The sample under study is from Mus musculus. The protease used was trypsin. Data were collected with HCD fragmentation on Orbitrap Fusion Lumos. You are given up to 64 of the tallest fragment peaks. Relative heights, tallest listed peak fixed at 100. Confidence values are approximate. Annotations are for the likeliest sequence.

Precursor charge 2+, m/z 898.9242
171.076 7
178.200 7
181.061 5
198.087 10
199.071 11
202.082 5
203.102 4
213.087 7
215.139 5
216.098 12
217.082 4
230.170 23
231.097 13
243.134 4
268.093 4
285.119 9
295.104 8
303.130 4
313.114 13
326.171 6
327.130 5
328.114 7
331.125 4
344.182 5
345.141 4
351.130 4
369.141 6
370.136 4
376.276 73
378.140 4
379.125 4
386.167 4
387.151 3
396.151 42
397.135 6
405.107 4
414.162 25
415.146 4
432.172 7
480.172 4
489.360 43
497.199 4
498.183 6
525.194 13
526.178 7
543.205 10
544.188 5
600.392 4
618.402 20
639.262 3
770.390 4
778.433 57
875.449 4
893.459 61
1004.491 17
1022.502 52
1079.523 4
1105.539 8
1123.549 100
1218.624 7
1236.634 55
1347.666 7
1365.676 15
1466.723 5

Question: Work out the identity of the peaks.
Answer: 376.276 -> y1 +K(tmt); 489.360 -> y2 +I; 618.402 -> y3 +E; 778.433 -> y4 +C(cam); 893.459 -> y5 +D; 1022.502 -> y6 +E; 1123.549 -> y7 +T; 1236.634 -> y8 +L; 1365.676 -> y9 +E; 1466.723 -> y10 +T; 217.082 -> b2 +ES; 331.125 -> b3 +N; 432.172 -> b4 +T; 600.392 -> y3-H2O; 875.449 -> y5-H2O; 1004.491 -> y6-H2O; 1105.539 -> y7-H2O; 1218.624 -> y8-H2O; 1347.666 -> y9-H2O; 199.071 -> b2-H2O; 313.114 -> b3-H2O; 414.162 -> b4-H2O; 415.146 -> b4-NH3; 543.205 -> b5-H2O; 544.188 -> b5-NH3; 303.130 -> a3; 198.087 -> internal NT-H2O; 202.082 -> internal SN; 203.102 -> internal TE-CO; 213.087 -> internal TE-H2O; 215.139 -> internal LT; 216.098 -> internal NT; 231.097 -> internal TE; 243.134 -> internal EL; 326.171 -> internal TEL-H2O; 327.130 -> internal NTE-H2O; 344.182 -> internal TEL; 345.141 -> internal NTE; 405.107 -> internal EDC(cam); 230.170 -> intact tag

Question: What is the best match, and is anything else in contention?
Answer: ESNTELTEDC(cam)EIK(tmt) [very strong]

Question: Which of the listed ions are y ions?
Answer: y1, y2, y3, y4, y5, y6, y7, y8, y9 and y10.

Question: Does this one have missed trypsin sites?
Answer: The peptide contains none.

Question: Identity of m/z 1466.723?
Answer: For m/z 1466.723, the assignment is y10: the last 10 residues (TELTEDCEIK), charge 1+.

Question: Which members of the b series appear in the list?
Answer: b2, b3 and b4.